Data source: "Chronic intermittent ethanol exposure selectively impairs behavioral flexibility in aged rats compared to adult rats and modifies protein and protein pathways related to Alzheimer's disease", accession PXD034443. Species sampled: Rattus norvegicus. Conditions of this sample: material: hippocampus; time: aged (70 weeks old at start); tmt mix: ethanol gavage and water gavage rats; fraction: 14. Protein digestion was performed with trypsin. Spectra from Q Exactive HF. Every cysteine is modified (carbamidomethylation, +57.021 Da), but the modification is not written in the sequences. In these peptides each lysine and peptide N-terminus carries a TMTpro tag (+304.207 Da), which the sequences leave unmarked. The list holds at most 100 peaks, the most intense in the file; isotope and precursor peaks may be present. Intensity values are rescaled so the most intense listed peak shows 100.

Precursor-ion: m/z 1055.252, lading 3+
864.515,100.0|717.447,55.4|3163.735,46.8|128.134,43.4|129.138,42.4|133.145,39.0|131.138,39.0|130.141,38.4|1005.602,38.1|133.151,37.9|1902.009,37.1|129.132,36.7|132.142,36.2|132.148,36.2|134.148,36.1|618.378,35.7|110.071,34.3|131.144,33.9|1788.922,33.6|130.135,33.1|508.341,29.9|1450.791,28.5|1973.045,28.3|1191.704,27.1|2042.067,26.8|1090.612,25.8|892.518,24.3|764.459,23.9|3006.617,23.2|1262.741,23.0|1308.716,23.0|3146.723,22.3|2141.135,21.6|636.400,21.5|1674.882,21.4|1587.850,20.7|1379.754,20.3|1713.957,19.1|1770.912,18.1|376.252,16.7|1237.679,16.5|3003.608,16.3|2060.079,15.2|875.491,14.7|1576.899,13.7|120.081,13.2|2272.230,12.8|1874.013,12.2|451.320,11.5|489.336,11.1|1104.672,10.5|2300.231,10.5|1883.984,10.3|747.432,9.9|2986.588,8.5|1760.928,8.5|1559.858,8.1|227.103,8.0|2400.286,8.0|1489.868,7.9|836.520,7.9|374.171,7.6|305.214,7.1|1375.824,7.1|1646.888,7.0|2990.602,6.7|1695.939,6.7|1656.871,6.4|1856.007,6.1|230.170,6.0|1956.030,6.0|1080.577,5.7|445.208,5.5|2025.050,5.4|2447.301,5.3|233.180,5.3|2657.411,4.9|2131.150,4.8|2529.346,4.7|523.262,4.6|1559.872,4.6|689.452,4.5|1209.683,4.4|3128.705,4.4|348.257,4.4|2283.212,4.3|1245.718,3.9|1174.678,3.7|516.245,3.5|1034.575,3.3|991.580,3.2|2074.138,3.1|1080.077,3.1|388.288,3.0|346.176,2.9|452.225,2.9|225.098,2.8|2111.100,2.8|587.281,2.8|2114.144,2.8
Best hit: ALEVFPEFAAAHSNLASVLQQQGK (confidence 99%)
Chemical formula: C131[13C]14H229N33[15N]4O41
Explained intensity: 92%
Backbone bonds with an ion: 22 of 23
Source protein: UDP-N-acetylglucosamine--peptide N-acetylglucosaminyltransferase 110 kDa subunit (Ogt, P56558)
Order not shown by the fragments: P6-E7
Peak labels:
451.320: y1
508.341: y2
636.400: y3
764.459: y4
892.518: y5
1005.602: y6
1104.672: y7
1191.704: y8
1262.741: y9
1375.824: y10
1489.868: y11
1576.899: y12
1713.957: y13
2074.138: y17
2300.231: y19
2447.301: y20
376.252: b1
489.336: b2
618.378: b3
717.447: b4
864.515: b5
1090.612: b7
1237.679: b8
1308.716: b9
1379.754: b10
1450.791: b11
1587.850: b12
1674.882: b13
1788.922: b14
1902.009: b15
1973.045: b16
2060.079: b17
1080.077: b18(2+)
2272.230: b19
2400.286: b20
747.432: y4-NH3
875.491: y5-NH3
1174.678: y8-NH3
1245.718: y9-NH3
1559.872: y12-NH3
1695.939: y13-H2O
2283.212: y19-NH3
2529.346: y21-NH3
2657.411: y22-H2O
1656.871: b13-H2O
1770.912: b14-H2O
1883.984: b15-H2O
1956.030: b16-NH3
2042.067: b17-H2O
2141.135: b18-H2O
348.257: a1
689.452: a4
836.520: a5
1209.683: a8
1559.858: a12
1646.888: a13
1760.928: a14
1874.013: a15
3163.735: precursor
225.098: int(HS)
227.103: int(PE)
374.171: int(FPE)
445.208: int(PEFA)
452.225: int(HSNL)
516.245: int(PEFAA)
587.281: int(PEFAAA)
110.071: imm(H)
120.081: imm(F)
305.214: tag ion
128.134: tag reporter
129.132: tag reporter
129.138: tag reporter
130.135: tag reporter
130.141: tag reporter
131.138: tag reporter
131.144: tag reporter
132.142: tag reporter
132.148: tag reporter
133.145: tag reporter
133.151: tag reporter
134.148: tag reporter
1080.577: b18(2+)+i